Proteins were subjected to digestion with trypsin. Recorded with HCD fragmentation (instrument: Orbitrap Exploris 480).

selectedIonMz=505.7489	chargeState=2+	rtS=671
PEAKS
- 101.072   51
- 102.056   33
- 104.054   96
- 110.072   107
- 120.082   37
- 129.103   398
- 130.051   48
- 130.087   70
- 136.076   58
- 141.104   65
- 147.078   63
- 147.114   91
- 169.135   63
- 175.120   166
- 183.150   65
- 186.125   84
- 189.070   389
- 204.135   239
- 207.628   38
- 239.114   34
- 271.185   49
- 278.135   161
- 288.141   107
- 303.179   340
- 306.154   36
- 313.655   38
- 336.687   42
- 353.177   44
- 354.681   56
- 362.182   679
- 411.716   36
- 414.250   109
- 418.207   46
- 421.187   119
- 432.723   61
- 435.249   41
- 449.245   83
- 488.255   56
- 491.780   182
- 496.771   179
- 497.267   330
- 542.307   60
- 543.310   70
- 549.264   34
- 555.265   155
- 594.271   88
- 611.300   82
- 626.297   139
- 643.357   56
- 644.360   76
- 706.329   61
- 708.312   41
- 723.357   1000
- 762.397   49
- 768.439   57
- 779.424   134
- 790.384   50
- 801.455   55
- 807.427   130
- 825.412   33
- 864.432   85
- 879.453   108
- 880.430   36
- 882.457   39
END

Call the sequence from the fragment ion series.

Taking the precursor at m/z 505.7489 with its charge of 2+, we get a neutral mass of 1009.483 Da.

y-ion series, C-terminus onward, starting at 19.018 (water plus a proton):
y1 175.120: +156.102 = R
y2 303.179: +128.059 = Q
y3 418.207: +115.028 = D
y4 555.265: +137.058 = H
y5 626.297: +71.032 = A
y6 723.357: +97.060 = P
y? 879.453: +156.096 = a gap that could be R, or G + V
From: last y ion; to: whole peptide (MH+); difference: 131.04 = M

b series from the N-terminal end, starting value H+ (1.007):
b2 189.070: +188.063 = a gap that could be G + M, or S + T
b3 288.141: +99.071 = V
b? 708.312: +420.171 = unidentified residues
Going from the last b ion to the whole peptide (MH+ minus water): 284.17 = a gap that could be Q + R

The complement of y 879.453 lies 57.03 from b 189.070: G

The matching sequence is MGVPAHDQR, which has a calculated mass of 1009.476 Da.

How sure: 0.99
Annotation: y1 175.12, y2 303.18, y3 418.21, y4 555.27, y4++ 278.14, y5 626.30, y5++ 313.66, y6 723.36, y6++ 362.18, y7++ 411.72, y8 879.45, b2 189.07, b3 288.14, b7 708.31, y6-NH3 706.33, y6-H2O++ 353.18, internal-PAHD 421.19, immonium Q 101.07, immonium M 104.05, immonium H 110.07